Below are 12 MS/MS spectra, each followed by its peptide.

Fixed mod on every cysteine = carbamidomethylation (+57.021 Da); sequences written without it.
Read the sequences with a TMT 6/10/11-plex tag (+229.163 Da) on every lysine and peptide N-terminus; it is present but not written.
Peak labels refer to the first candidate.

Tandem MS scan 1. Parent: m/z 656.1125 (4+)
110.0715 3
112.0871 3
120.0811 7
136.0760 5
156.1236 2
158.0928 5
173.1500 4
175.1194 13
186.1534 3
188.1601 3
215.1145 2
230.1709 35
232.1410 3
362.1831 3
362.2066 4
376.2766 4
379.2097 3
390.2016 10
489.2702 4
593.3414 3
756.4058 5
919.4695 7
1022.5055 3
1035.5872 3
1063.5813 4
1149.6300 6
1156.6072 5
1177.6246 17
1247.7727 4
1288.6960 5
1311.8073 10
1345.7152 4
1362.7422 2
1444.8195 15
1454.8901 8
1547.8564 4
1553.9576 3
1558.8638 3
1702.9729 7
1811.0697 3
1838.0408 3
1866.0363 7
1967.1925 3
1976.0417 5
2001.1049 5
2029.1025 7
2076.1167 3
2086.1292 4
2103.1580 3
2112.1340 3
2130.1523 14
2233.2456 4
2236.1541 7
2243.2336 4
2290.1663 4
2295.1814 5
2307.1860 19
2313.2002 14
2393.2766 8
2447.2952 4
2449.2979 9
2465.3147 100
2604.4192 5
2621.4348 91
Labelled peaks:
* 175.12 = y1
* 232.14 = y2
* 379.21 = y3
* 593.34 = y5
* 756.41 = y6
* 919.47 = y7
* 1444.82 = y10
* 1558.86 = y11
* 390.20 = b1
* 489.27 = b2
* 1063.58 = b5
* 1177.62 = b6
* 1345.72 = b8
* 1702.97 = b9
* 1866.04 = b10
* 2029.10 = b11
* 2130.15 = b12
* 2243.23 = b13
* 158.09 = y1-NH3
* 215.11 = y2-NH3
* 362.18 = y3-NH3
* 2112.13 = b12-H2O
* 362.21 = a1
* 1035.59 = a5
* 1149.63 = a6
* 1838.04 = a10
* 2001.10 = a11
* 2621.43 = parent
* 112.09 = Imm-R-NH3
* 120.08 = Imm-F
* 136.08 = Imm-Y
* 230.17 = whole tag
Plausible peptides: {"CVCGKNPAKYYTLFGR": "high, 99%"}
Protein match: Bifunctional glutamate/proline--tRNA ligase (EPRS1, P07814)
Species: Homo sapiens
Observed mass: 2620.421 Da

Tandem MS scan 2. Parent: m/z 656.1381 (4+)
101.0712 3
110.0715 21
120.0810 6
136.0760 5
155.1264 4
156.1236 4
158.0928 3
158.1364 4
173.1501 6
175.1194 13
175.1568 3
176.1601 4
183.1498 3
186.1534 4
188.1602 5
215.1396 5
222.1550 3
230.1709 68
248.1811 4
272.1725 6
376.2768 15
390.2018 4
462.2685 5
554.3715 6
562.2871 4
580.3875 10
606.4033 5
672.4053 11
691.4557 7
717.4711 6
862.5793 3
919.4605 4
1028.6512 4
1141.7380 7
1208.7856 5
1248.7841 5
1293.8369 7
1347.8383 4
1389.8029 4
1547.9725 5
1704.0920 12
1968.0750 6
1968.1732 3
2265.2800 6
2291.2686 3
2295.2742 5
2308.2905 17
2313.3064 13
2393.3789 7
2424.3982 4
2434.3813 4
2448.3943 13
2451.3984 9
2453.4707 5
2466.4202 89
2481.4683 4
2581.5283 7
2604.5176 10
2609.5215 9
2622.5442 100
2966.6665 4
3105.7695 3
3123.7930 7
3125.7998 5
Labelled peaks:
* 376.28 = y1
* 862.58 = y3
* 1704.09 = y8
* 390.20 = b1
* 562.29 = b3
* 101.07 = Imm-Q
* 230.17 = whole tag
Plausible peptides: {"CTALQDKLLEEEKK": "fairly high, 90%"}
Protein match: THO complex subunit 2 (THOC2, Q8NI27)
Species: Homo sapiens
Observed mass: 2620.523 Da

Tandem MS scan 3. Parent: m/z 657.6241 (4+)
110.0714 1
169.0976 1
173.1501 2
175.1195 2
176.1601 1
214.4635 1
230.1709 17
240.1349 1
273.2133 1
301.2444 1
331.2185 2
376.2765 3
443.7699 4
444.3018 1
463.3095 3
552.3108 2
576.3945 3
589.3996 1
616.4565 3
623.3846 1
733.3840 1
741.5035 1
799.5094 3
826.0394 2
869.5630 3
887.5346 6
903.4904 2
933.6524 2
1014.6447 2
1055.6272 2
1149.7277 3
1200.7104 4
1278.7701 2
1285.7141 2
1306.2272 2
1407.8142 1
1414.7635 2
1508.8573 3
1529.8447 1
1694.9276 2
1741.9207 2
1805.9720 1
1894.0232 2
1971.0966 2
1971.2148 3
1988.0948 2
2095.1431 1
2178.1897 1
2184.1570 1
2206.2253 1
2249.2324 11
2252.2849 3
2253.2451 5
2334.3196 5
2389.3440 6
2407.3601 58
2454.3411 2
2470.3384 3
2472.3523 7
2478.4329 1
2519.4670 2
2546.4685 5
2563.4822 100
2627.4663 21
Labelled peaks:
* 376.28 = y1
* 463.31 = y2
* 576.39 = y3
* 933.65 = y4
* 1149.73 = y6
* 1278.77 = y7
* 1407.81 = y8
* 1508.86 = y9
* 1694.93 = y11
* 1894.02 = y13
* 1805.97 = y12-NH3
* 903.49 = y12-NH3^2+
* 741.50 = b3-CH4SO
* 869.56 = b4-CH4SO
* 1055.63 = b6-CH4SO
* 1285.71 = b8-CH4SO
* 1414.76 = b9-CH4SO
* 1988.09 = b12-CH4SO
* 2627.47 = parent
* 230.17 = whole tag
Plausible peptides: {"M(+15.99)KAQGETEESEKLSK": "fairly high, 90%"}
Protein match: Mediator of RNA polymerase II transcription subunit 1 (MED1, Q15648)
Species: Homo sapiens
Observed mass: 2626.467 Da

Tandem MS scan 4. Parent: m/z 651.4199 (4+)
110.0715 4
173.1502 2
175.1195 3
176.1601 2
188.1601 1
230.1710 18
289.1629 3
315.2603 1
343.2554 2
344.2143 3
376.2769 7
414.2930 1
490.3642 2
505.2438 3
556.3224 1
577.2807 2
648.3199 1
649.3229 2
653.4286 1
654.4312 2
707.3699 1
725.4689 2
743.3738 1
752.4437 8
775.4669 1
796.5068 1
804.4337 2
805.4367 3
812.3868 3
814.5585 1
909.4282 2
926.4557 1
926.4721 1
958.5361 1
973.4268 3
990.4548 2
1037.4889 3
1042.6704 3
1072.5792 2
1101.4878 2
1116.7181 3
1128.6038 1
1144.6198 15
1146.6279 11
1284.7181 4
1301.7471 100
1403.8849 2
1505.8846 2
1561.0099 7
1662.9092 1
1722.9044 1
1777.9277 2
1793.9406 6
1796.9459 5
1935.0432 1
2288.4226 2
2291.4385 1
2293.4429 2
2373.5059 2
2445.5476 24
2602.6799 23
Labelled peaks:
* 376.28 = y1
* 1116.72 = y6
* 1561.01 = y8
* 814.56 = b3
* 1042.67 = b5
* 2602.68 = parent
* 230.17 = whole tag
Plausible peptides: {"KNILDSKPTANKK": "fairly high, 90%"}
Protein match: Coronin-1C (CORO1C, Q9ULV4)
Species: Homo sapiens
Observed mass: 2601.650 Da

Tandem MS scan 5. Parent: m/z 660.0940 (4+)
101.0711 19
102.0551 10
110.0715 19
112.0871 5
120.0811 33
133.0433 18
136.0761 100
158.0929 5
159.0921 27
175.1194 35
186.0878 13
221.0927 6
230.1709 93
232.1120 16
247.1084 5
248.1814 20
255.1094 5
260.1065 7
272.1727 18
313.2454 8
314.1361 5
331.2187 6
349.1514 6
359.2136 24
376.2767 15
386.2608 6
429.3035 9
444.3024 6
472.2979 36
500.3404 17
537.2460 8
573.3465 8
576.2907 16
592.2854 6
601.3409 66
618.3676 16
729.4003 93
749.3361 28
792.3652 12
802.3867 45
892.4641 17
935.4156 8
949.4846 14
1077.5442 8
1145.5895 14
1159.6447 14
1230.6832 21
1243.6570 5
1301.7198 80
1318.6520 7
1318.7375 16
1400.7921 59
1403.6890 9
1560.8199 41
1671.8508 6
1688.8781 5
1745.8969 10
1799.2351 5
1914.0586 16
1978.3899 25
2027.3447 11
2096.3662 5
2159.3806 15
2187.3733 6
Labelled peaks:
* 175.12 = y1
* 576.29 = y4
* 802.39 = y6
* 1159.64 = y7
* 1230.68 = y8
* 1301.72 = y9
* 1400.79 = y10
* 1560.82 = y11
* 1688.88 = y12
* 1745.90 = y13
* 359.21 = b1
* 472.30 = b2
* 601.34 = b3
* 729.40 = b4
* 892.46 = b5
* 949.48 = b6
* 1077.54 = b7
* 158.09 = y1-NH3
* 1671.85 = y12-NH3
* 331.22 = a1
* 444.30 = a2
* 573.35 = a3
* 186.09 = int. GQ
* 221.09 = int. YG
* 232.11 = int. CV-CO
* 260.11 = int. CV
* 314.14 = int. PES
* 349.15 = int. QYG
* 429.30 = int. AK
* 500.34 = int. AAK
* 101.07 = Imm-Q
* 102.06 = Imm-E
* 112.09 = Imm-R-NH3
* 133.04 = Imm-C(cam)
* 136.08 = Imm-Y
* 159.09 = Imm-W
* 230.17 = whole tag
Plausible peptides: {"ELEQYGQCVAAKPESWQR": "high, 99%"}
Protein match: Coiled-coil-helix-coiled-coil-helix domain-containing protein 5 (CHCHD5, Q9BSY4)
Species: Homo sapiens
Observed mass: 2636.347 Da

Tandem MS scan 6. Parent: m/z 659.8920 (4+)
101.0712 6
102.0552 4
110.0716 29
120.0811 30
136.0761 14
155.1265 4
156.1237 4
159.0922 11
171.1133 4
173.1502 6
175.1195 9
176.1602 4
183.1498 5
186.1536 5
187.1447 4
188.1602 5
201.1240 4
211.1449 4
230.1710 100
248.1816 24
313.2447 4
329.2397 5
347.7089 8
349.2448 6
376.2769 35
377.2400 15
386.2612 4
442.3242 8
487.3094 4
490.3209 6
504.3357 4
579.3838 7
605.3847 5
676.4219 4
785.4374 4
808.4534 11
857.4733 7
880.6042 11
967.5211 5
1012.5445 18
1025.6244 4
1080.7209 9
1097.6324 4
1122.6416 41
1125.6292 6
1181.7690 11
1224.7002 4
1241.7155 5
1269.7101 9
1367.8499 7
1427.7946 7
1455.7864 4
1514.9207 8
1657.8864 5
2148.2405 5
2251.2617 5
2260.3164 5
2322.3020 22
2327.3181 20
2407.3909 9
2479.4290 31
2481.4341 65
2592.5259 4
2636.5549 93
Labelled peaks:
* 376.28 = y1
* 880.60 = y3
* 1080.72 = y5
* 1181.77 = y6
* 1367.85 = y7
* 1514.92 = y8
* 2260.32 = y12
* 377.24 = b1
* 490.32 = b2
* 1122.64 = b5
* 1269.71 = b6
* 1455.79 = b7
* 1657.89 = b9
* 349.24 = a1
* 1241.72 = a6
* 1427.79 = a7
* 2636.55 = parent
* 120.08 = Imm-F
* 159.09 = Imm-W
* 230.17 = whole tag
Plausible peptides: {"FICKDFWTTVFKK": "high, 99%"}
Protein match: Trafficking protein particle complex subunit 6B (TRAPPC6B, Q86SZ2)
Species: Homo sapiens
Observed mass: 2635.539 Da

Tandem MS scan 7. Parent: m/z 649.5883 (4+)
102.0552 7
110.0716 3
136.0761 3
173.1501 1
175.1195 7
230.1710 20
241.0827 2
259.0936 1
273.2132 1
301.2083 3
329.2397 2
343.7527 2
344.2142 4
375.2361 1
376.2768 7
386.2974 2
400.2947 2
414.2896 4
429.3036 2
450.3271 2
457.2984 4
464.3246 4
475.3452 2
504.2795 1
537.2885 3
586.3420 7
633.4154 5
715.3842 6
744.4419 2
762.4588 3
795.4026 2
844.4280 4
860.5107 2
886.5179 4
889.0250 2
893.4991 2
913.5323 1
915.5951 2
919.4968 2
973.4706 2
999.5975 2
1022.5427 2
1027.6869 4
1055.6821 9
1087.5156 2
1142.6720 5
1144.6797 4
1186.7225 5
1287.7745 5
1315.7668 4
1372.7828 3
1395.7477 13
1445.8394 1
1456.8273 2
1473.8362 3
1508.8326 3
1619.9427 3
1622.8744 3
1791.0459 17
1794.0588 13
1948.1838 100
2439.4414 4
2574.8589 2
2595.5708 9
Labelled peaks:
* 175.12 = y1
* 375.24 = y3
* 504.28 = y4
* 795.40 = y6
* 1395.75 = y10
* 1508.83 = y11
* 1622.87 = y12
* 344.21 = b1
* 457.30 = b2
* 586.34 = b3
* 715.38 = b4
* 844.43 = b5
* 973.47 = b6
* 1087.52 = b7
* 429.30 = a2
* 102.06 = Imm-E
* 136.08 = Imm-Y
* 230.17 = whole tag
Plausible peptides: {"NLEEEENLGKGEYQESLR": "high, 99%"}
Protein match: Nestin (NES, P48681)
Species: Homo sapiens
Observed mass: 2594.324 Da

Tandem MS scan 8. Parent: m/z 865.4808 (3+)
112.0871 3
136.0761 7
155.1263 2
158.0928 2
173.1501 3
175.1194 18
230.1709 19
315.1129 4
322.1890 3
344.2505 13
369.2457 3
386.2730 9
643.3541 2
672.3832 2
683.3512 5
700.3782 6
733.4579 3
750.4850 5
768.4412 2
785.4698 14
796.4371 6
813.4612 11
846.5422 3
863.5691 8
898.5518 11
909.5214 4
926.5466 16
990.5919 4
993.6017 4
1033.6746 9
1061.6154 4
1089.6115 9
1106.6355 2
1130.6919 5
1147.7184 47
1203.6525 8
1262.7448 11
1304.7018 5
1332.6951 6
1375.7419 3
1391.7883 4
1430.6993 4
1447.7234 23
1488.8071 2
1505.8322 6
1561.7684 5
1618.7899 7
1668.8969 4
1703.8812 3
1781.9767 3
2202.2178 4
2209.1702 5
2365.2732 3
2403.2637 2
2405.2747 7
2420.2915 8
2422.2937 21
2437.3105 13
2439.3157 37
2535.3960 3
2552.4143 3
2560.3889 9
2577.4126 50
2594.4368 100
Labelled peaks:
* 175.12 = y1
* 322.19 = y2
* 750.49 = y4
* 863.57 = y5
* 1033.67 = y7
* 1147.72 = y8
* 1262.74 = y9
* 1391.79 = y10
* 1505.83 = y11
* 1668.90 = y12
* 1781.98 = y13
* 2209.17 = y17
* 386.27 = b1
* 700.38 = b4
* 813.46 = b5
* 926.55 = b6
* 1089.61 = b7
* 1203.65 = b8
* 1332.70 = b9
* 1447.72 = b10
* 1561.77 = b11
* 1618.79 = b12
* 2202.22 = b15
* 158.09 = y1-NH3
* 733.46 = y4-NH3
* 846.54 = y5-NH3
* 1130.69 = y8-NH3
* 1488.81 = y11-NH3
* 683.35 = b4-NH3
* 796.44 = b5-NH3
* 909.52 = b6-NH3
* 1430.70 = b10-NH3
* 672.38 = a4
* 785.47 = a5
* 898.55 = a6
* 1061.62 = a7
* 1304.70 = a9
* 2594.44 = parent
* 315.11 = int. GPC
* 112.09 = Imm-R-NH3
* 136.08 = Imm-Y
* 230.17 = whole tag
Plausible peptides: {"RGPCIIYNEDNGIIKAFR": "high, 99%"}
Protein match: Large ribosomal subunit protein uL4 (RPL4, P36578)
Species: Homo sapiens
Observed mass: 2593.421 Da

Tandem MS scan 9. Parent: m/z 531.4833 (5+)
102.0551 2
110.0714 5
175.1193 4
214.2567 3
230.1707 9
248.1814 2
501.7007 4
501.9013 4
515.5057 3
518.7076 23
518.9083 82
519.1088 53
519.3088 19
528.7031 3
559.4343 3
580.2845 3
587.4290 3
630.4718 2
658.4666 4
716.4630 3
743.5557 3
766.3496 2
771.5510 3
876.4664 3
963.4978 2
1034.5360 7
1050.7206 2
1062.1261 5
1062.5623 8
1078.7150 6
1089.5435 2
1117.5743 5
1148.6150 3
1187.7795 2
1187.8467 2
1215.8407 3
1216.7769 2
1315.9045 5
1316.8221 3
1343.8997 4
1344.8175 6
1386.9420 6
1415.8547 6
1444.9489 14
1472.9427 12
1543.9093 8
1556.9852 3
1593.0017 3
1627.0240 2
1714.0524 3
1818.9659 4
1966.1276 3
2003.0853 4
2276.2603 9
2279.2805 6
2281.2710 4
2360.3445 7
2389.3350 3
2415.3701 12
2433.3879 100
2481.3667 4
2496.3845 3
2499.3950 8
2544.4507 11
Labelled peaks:
* 175.12 = y1
* 580.28 = y4
* 766.35 = y6
* 1078.72 = b5
* 1344.82 = b7
* 1415.85 = b8
* 1543.91 = b9
* 1050.72 = a5
* 1316.82 = a7
* 102.06 = Imm-E
* 110.07 = Imm-H
* 230.17 = whole tag
Plausible peptides: {"IKQLHHEAQQSEGEQNYR": "fairly high, 90%"}
Protein match: Mismatch repair endonuclease PMS2 (PMS2, P54278)
Species: Homo sapiens
Observed mass: 2652.380 Da

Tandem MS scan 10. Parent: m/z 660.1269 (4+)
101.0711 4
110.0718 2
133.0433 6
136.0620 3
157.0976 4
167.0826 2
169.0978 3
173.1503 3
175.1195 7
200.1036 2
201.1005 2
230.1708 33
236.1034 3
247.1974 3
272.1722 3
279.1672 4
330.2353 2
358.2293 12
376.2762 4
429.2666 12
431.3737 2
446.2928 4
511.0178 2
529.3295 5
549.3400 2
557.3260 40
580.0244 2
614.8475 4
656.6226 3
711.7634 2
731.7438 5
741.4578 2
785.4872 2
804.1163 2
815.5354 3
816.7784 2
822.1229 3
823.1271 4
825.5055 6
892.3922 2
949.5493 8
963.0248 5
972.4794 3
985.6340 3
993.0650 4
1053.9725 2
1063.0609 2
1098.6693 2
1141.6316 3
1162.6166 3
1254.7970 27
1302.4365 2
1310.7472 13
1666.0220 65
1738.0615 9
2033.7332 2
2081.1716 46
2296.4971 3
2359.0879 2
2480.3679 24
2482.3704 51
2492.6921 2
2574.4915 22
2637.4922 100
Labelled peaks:
* 376.28 = y1
* 1254.80 = y7
* 1666.02 = y11
* 2081.17 = y15
* 358.23 = b1
* 429.27 = b2
* 557.33 = b3
* 972.48 = b7
* 330.24 = a1
* 529.33 = a3
* 2637.49 = parent
* 101.07 = Imm-Q
* 133.04 = Imm-C(cam)
* 230.17 = whole tag
Plausible peptides: {"QAQPSCAPASRPPAKQQK": "fairly high, 90%"}
Protein match: BCL-6 corepressor (BCOR, Q6W2J9)
Species: Homo sapiens
Observed mass: 2636.478 Da

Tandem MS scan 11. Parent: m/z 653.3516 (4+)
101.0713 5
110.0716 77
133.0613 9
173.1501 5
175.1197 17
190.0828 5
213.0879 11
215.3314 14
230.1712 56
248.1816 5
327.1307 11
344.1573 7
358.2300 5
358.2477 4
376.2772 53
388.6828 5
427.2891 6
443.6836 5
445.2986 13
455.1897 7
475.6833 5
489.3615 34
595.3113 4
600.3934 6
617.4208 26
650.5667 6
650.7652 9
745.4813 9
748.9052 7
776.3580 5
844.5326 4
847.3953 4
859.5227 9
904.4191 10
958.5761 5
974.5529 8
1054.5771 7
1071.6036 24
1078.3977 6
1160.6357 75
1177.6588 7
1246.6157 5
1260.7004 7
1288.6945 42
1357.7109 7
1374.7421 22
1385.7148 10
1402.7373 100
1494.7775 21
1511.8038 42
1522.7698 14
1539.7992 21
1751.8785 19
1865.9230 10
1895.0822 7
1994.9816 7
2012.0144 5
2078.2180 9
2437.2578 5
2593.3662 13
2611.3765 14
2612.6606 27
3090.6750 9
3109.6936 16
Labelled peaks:
* 376.28 = y1
* 489.36 = y2
* 617.42 = y3
* 745.48 = y4
* 859.52 = y5
* 974.55 = y6
* 1071.60 = y7
* 358.23 = b1
* 358.25 = b2^2+
* 844.53 = b3
* 958.58 = b4
* 1160.64 = b6
* 1288.69 = b7
* 1402.74 = b8
* 1539.80 = b9
* 1751.88 = b11
* 1865.92 = b12
* 600.39 = y3-NH3
* 1054.58 = y7-NH3
* 1385.71 = b8-NH3
* 1522.77 = b9-NH3
* 1260.70 = a7
* 1374.74 = a8
* 1511.80 = a9
* 213.09 = int. PD
* 327.13 = int. PDN
* 455.19 = int. PDNQ
* 101.07 = Imm-Q
* 110.07 = Imm-H
* 230.17 = whole tag
Plausible peptides: {"QKENSDQNHPDNQQLK": "high, 99%"}
Protein match: Kinesin-like protein KIF15 (KIF15, Q9NS87)
Species: Homo sapiens
Observed mass: 2609.377 Da

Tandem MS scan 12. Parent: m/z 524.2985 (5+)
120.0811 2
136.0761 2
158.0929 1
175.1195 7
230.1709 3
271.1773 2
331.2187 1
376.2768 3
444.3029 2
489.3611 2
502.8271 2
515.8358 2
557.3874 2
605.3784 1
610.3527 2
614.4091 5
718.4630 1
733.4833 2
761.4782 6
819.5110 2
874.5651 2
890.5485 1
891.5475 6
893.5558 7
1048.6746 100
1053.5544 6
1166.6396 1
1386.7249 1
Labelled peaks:
* 376.28 = y1
* 489.36 = y2
* 610.35 = b4
* 1053.55 = b9
* 1166.64 = b10
* 1386.72 = b12
* 136.08 = Imm-Y
* 230.17 = whole tag
Plausible peptides: {"VGSHITGGDIYGIVSENSLIK": "fairly high, 90%"}
Protein match: V-type proton ATPase catalytic subunit A (ATP6V1A, P38606)
Species: Homo sapiens
Observed mass: 2616.456 Da

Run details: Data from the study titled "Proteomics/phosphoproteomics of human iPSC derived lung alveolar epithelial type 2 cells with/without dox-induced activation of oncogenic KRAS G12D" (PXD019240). Organism(s): Homo sapiens. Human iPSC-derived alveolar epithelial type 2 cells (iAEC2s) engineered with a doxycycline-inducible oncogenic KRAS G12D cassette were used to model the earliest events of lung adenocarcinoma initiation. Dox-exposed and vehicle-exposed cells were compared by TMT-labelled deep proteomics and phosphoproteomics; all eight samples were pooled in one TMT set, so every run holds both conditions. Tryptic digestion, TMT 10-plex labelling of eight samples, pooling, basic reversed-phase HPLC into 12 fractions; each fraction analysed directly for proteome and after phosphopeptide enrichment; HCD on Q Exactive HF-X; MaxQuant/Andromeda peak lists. Cleaved with trypsin. The data come from Q Exactive HF-X. The peak lists were processed by MaxQuant, which moves fragments of known charge to their 1+ m/z.